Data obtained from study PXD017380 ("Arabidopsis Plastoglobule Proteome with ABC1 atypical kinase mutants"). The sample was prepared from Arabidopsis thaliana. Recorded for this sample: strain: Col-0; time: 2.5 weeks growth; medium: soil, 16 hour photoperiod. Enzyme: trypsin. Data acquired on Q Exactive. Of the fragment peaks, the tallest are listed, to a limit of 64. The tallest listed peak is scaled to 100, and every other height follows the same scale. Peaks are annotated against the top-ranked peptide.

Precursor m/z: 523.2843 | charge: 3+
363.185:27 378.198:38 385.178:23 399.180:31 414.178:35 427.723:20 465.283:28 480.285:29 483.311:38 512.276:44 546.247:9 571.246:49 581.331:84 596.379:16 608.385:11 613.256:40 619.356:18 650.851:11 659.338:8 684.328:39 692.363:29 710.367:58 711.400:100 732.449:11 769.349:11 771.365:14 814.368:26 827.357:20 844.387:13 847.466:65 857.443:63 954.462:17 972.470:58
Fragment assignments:
| m/z | ion |
|---|---|
| 711.40 | b7 |
| 581.33 | y5 |
| 857.44 | y7 |
| 972.47 | y8 |
| 710.37 | y6 |
| 512.28 | internal-PVSLD |
| 692.36 | y6-H2O |
| 480.29 | y4 |
| 465.28 | b5-H2O |
| 954.46 | y8-H2O |
| 596.38 | b6 |
| 659.34 | internal-PVSLDF |
Sequence: KAPVSLDFETSVFK, 90%
Modifications: none
Elemental formula: C73H114N16O22
Calculated mass: 1566.8294 Da
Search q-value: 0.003
Termini: one end was not made by the enzyme